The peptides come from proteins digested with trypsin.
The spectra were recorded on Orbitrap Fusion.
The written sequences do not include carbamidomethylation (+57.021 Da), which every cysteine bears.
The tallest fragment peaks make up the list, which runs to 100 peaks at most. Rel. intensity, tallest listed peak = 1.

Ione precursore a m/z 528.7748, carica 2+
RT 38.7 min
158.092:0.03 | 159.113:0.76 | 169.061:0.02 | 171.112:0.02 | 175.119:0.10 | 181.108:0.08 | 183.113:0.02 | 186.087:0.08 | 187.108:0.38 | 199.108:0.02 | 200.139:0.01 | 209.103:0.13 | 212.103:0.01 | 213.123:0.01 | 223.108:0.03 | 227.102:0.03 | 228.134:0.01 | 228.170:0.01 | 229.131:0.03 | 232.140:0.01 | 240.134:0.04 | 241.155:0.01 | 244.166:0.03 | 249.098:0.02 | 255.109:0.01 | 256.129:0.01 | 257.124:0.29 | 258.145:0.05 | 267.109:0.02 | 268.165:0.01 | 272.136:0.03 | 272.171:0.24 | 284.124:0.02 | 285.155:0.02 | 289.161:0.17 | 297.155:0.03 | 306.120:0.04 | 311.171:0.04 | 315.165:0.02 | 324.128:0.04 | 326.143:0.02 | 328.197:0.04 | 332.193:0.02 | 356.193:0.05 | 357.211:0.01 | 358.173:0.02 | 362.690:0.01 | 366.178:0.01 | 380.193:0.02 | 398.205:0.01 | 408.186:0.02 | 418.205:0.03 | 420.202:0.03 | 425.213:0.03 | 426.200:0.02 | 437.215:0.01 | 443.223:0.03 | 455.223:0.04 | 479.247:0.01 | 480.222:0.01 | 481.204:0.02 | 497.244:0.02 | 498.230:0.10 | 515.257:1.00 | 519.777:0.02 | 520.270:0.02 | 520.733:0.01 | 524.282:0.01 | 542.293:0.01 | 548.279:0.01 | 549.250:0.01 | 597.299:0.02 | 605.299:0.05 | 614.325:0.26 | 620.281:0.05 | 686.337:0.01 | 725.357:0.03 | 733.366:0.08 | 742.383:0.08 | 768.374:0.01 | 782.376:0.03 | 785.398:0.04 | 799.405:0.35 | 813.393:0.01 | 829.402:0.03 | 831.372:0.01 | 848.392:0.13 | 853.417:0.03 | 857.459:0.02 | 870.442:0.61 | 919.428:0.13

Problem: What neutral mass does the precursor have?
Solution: 1055.535 Da, obtained as 2 × (m/z − 1.00728).

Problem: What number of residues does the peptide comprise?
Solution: Residue count: 11.

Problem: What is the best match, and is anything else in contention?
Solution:
1. SVAGQVPEGGR	very high

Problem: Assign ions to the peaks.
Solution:
y5 515.257
a2 159.113
y9 870.442
b2 187.108
y8 799.405
int(AGQ) 257.124
y6 614.325
y3 289.161
y1 175.119
y5-NH3 498.230
y7 742.383
int(GQ) 186.087
int(VAGQ) 356.193
b3 258.145
b3-H2O 240.134
b5-H2O 425.213
y3-NH3 272.136
y7-NH3 725.357
y1-NH3 158.092
y4 418.205
y9-NH3 853.417
int(PE) 227.102
b5 443.223
b4-H2O 297.155
y8-NH3 782.376
y5-H2O 497.244
b4 315.165
int(PE-CO) 199.108
int(VA) 171.112
b5-NH3 426.200
int(GQV) 285.155
int(PEG) 284.124
y6-NH3 597.299
y7-H2O++ 362.690
b6 542.293
int(QV-CO) 200.139
int(QV) 228.134
b6-H2O 524.282
y2 232.140
Probably mixed in: HADIAEMNR [z=2] - b2 209.103, b3 324.128, y3 420.202, b4 437.215, y5 620.281, y6 733.366, y7 848.392, y8 919.428